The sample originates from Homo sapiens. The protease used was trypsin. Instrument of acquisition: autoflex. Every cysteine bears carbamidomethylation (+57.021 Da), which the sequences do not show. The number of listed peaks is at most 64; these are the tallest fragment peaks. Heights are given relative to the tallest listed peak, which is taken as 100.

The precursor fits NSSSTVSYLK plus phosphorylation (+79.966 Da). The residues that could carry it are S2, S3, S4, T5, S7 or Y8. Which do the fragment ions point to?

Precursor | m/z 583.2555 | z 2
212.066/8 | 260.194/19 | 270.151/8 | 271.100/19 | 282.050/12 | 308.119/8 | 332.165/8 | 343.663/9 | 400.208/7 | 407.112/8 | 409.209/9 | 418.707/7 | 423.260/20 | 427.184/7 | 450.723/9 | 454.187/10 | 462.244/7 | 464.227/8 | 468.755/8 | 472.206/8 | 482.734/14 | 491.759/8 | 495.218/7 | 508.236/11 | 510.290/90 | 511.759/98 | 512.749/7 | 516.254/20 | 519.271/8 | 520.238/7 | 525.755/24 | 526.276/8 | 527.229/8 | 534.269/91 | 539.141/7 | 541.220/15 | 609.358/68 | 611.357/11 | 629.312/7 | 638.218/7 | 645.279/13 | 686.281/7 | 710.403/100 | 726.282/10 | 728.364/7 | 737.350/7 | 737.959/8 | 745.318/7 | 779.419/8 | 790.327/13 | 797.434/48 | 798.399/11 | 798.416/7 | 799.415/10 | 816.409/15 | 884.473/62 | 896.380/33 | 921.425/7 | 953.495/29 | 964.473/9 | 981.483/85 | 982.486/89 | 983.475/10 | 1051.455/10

b2 at 282.050 and y8 at 884.473: consistent with S2, not with S3. The evidence from b2 at 282.050, y7 at 797.434 and y8 at 884.473 fits S2 and not S4. The assignment to S2 agrees with y6 at 710.403, y7 at 797.434 and y8 at 884.473, while the assignment to T5 does not. NS[+79.9663]SSTVSYLK, with S2 as the site.

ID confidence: confident
Peak identities:
y2: 260.19
b3-H3PO4: 271.10
b2: 282.05
y3: 423.26
y4: 510.29
parent-H3PO4²⁺: 534.27
b5-H2O: 539.14
y5: 609.36
b6-H2O: 638.22
b7-H3PO4: 645.28
y6: 710.40
y7-H2O: 779.42
y7: 797.43
y8: 884.47
b9-H3PO4: 921.43
y9-H3PO4: 953.50
y9: 1051.46